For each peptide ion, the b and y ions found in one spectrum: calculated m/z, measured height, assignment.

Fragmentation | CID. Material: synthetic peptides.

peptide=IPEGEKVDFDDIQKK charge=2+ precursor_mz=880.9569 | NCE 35
275.208	5	y2
340.187	1	b3
397.208	2	b4
403.266	6	y3
447.240	1	y7^2
508.258	2	b9^2
516.350	24	y4
526.251	11	b5
554.288	2	y9^2
618.335	7	y10^2
623.285	8	b11^2
631.377	38	y5
654.346	18	b6
679.827	21	b12^2
711.367	40	y12^2
743.857	7	b13^2
746.404	6	y6
753.414	15	b7
775.888	15	y13^2
807.904	42	b14^2
824.415	100	y14^2
868.441	36	b8
893.473	32	y7
1008.500	33	y8
1015.509	6	b9
1107.568	27	y9
1130.536	40	b10
1235.663	16	y10
1245.563	41	b11
1358.647	22	b12
1364.706	4	y11
1421.727	14	y12
1486.706	27	b13
1550.770	7	y13
1614.801	4	b14

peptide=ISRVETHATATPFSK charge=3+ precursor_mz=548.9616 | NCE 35
179.116	1	b3^2
201.123	1	b2
234.145	11	y2
290.160	1	y5^2
293.171	1	b5^2
325.679	2	y6^2
357.224	4	b3
376.203	9	y7^2
381.213	5	y3
412.225	92	b7^2
447.743	100	b8^2
456.293	10	b4
478.266	27	y4
480.251	20	y9^2
498.267	33	b9^2
530.775	91	y10^2
533.786	13	b10^2
579.314	23	y5
584.309	16	b11^2
585.336	75	b5
595.296	1	y11^2
632.836	7	b12^2
644.830	2	y12^2
650.351	35	y6
686.383	33	b6
706.370	17	b13^2
722.881	4	y13^2
749.886	44	b14^2
751.398	97	y7
766.397	12	y14^2
822.436	72	y8
823.442	43	b7
894.479	3	b8
959.495	1	y9
995.527	1	b9
1066.564	3	b10
1167.612	6	b11

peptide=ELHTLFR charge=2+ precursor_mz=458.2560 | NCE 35
175.119	6	y1
241.124	1	b4^2
243.134	3	b2
322.187	11	y2
337.193	100	y5^2
380.193	15	b3
393.735	16	y6^2
435.271	15	y3
481.241	4	b4
536.319	40	y4
594.325	3	b5
673.378	14	y5
741.393	3	b6
786.462	1	y6

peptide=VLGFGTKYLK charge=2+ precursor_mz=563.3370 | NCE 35
213.160	16	b2
260.197	3	y2
270.181	9	b3
326.705	1	y5^2
352.211	1	b7^2
355.216	1	y6^2
417.250	2	b4
423.260	8	y3
428.750	6	y7^2
433.742	1	b8^2
457.261	100	y8^2
474.271	1	b5
490.284	1	b9^2
513.803	50	y9^2
551.355	4	y4
575.319	1	b6
652.403	5	y5
703.414	4	b7
709.424	32	y6
856.493	10	y7
866.477	6	b8
913.514	91	y8
979.561	19	b9
1026.598	3	y9

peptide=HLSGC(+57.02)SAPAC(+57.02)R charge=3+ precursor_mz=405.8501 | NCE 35
126.079	1	b2^2
169.595	1	b3^2
175.119	2	y1
198.106	1	b4^2
203.597	1	y3^2
251.150	1	b2
252.123	46	y4^2
278.121	2	b5^2
287.642	3	y5^2
321.637	5	b6^2
331.158	2	y6^2
335.150	1	y2
338.182	1	b3
357.155	39	b7^2
405.682	1	b8^2
406.187	1	y3
411.173	1	y7^2
439.684	1	y8^2
503.239	100	y4
521.216	1	b10^2
555.234	2	b5
574.277	2	y5
642.266	8	b6
661.309	1	y6
713.304	14	b7

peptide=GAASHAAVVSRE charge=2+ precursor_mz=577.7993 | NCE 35
200.103	1	b3
248.119	1	b6^2
283.638	1	b7^2
287.135	3	b4
304.162	2	y2
333.172	1	b8^2
366.206	1	y7^2
382.706	1	b9^2
391.194	15	y3
424.194	30	b5
426.222	1	b10^2
434.735	45	y8^2
478.251	25	y9^2
490.262	32	y4
495.231	40	b6
504.273	31	b11^2
513.770	40	y10^2
549.289	4	y11^2
566.268	13	b7
589.330	26	y5
660.367	75	y6
665.337	17	b8
731.405	100	y7
764.405	11	b9
851.437	3	b10
868.464	25	y8
955.496	8	y9
1007.538	1	b11
1026.533	2	y10

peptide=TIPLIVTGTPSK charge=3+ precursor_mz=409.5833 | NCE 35
147.113	2	y1
166.102	1	y3^2
215.139	100	b2
234.145	1	y2
245.137	1	y5^2
295.661	12	y6^2
312.192	2	b3
331.198	5	y3
345.195	10	y7^2
425.276	2	b4
432.245	1	y4
458.279	1	y9^2
489.267	18	y5
506.806	36	y10^2
538.360	22	b5
563.348	2	y11^2
590.314	12	y6
637.428	9	b6
689.383	1	y7
738.476	1	b7
795.497	1	b8
802.467	1	y8
1125.688	1	y11

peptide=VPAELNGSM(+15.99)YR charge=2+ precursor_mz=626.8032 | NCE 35
175.119	1	y1
197.128	2	b2
268.166	2	b3
315.139	1	y5^2
338.182	3	y2
372.161	1	y6^2
397.208	6	b4
428.703	1	y7^2
485.218	3	y3
493.224	1	y8^2
510.292	7	b5
528.743	2	y9^2
572.250	4	y4
577.269	100	y10^2
629.271	1	y5
681.357	1	b7
743.314	29	y6
768.389	1	b8
856.398	19	y7
915.424	1	b9
985.441	10	y8
1056.478	15	y9
1078.487	1	b10
1153.531	2	y10

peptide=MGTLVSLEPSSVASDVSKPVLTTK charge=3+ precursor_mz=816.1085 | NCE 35
231.650	1	y4^2
248.160	1	y2
281.184	1	y5^2
290.117	2	b3
329.710	1	y6^2
349.208	1	y3
393.758	1	y7^2
403.201	3	b4
437.274	1	y8^2
462.292	1	y4
486.808	1	y9^2
502.269	8	b5
544.322	1	y10^2
561.361	1	y5
587.838	1	y11^2
589.301	2	b6
623.356	1	y12^2
658.413	3	y6
672.890	1	y13^2
702.385	3	b7
716.406	1	y14^2
759.922	1	y15^2
786.508	1	y7
808.449	12	y16^2
831.428	3	b8
872.970	30	y17^2
873.540	37	y8
894.956	1	b18^2
928.481	1	b9
929.512	21	y18^2
943.482	1	b19^2
973.028	100	y19^2
993.017	1	b20^2
1015.513	1	b10
1049.559	1	b21^2
1087.636	1	y10
1102.545	1	b11
1150.606	1	b23^2
1174.668	1	y11
1201.613	1	b12
1245.705	1	y12
1272.650	1	b13
1344.773	1	y13
1431.805	1	y14
1474.709	1	b15
1518.837	1	y15
1573.778	1	b16
1615.890	1	y16
1660.810	1	b17
1744.933	1	y17

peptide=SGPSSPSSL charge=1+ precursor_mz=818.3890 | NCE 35
242.114	1	b3
306.166	2	y3
329.146	1	b4
403.219	100	y4
416.178	5	b5
490.251	16	y5
513.230	1	b6
577.283	1	y6
600.262	5	b7
674.336	50	y7
687.294	14	b8
731.357	2	y8